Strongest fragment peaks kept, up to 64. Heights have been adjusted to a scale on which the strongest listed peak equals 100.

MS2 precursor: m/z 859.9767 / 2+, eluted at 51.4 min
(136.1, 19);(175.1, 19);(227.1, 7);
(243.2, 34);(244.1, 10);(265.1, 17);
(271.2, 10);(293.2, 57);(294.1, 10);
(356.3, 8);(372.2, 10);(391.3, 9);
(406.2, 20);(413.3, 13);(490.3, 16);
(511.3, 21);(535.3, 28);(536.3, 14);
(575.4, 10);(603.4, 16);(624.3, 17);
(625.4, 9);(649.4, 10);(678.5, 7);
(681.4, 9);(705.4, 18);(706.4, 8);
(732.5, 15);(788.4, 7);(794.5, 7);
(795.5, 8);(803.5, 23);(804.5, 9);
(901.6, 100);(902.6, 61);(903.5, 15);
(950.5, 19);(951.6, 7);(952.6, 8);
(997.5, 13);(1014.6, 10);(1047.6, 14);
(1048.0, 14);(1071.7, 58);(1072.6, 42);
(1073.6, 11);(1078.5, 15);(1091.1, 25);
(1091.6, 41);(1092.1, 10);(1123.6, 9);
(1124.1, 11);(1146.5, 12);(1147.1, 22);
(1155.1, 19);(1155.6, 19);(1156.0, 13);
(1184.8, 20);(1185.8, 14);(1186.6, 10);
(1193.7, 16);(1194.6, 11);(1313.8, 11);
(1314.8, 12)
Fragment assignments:
y3: 391.3
y5: 575.4
y8: 804.5
y9: 901.6
y10: 1014.6
y11: 1071.7
y12: 1184.8
y13: 1313.8
b2: 293.2
b3: 406.2
b4: 535.3
b6: 705.4
a2: 265.1
b6 13C: 706.4
y9 13C: 902.6
y11 13C: 1072.6
y12 13C: 1185.8
Hits:
1) YEIEIGIPSAAALIMK | very high
Mods: none; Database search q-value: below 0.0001; Measured neutral mass: 1717.939 Da; Residues the ladder does not order: Y1-E2, S9-A11, A12-L13, I14-K16

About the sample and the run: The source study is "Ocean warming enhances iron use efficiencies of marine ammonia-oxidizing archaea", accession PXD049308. Organism: Nitrosopumilus maritimus SCM1. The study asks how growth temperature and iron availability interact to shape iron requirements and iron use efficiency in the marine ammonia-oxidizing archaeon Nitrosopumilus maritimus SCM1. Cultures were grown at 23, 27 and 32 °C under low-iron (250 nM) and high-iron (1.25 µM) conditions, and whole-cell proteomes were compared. Conditions of this sample: strain: SCM1; material: whole cells; medium: trace metal clean medium with 1 mM ammonia. The peptides come from proteins digested with trypsin. Instrument used: Orbitrap Fusion. The fragment scans are low resolution (about ±0.5 m/z).